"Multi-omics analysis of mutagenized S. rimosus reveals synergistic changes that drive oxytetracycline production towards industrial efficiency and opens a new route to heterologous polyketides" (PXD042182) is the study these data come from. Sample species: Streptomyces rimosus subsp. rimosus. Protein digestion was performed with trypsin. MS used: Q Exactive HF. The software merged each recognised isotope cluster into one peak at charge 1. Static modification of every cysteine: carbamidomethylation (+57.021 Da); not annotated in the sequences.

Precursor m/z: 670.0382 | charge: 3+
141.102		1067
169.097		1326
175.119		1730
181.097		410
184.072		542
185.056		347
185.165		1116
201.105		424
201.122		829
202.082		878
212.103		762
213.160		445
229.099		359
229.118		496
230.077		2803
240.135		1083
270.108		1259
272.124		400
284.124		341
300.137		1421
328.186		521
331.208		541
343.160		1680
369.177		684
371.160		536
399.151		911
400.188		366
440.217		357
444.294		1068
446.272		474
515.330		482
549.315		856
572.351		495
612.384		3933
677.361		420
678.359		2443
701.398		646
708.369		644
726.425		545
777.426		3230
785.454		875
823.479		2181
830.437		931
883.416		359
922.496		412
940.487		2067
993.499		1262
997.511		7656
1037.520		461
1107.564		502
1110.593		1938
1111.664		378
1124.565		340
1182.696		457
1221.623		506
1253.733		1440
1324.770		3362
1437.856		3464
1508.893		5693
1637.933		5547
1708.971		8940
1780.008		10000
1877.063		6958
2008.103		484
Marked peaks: 175.119 y(1)+ +R; 446.272 y(4)+ +LTG; 785.454 y(7)+ +PLE; 1111.664 y(10)+ +GLR; 1182.696 y(11)+ +A; 1253.733 y(12)+ +A; 1324.770 y(13)+ +A; 1437.856 y(14)+ +L; 1508.893 y(15)+ +A; 1637.933 y(16)+ +E; 1708.971 y(17)+ +A; 1780.008 y(18)+ +A; 1877.063 y(19)+ +P; 229.099 b(2)+ +MP; 300.137 b(3)+ +A; 201.105 a(2)+; 2008.103 p+; 141.102 int. PA-CO; 169.097 int. PA; 240.135 int. PAA; 272.124 int. AAE; 343.160 int. AAEA; 369.177 int. PAAE; 440.217 int. PAAEA
Leading candidate: MPAAEALAAAGLRPLELTGR
Confidence: 99%
Also possible: none
Calculated mass: 2007.0935 Da | Mass error: -0.4 ppm | Matched intensity: 56% | Bond coverage: 13 of 19 | Organism: Streptomyces rimosus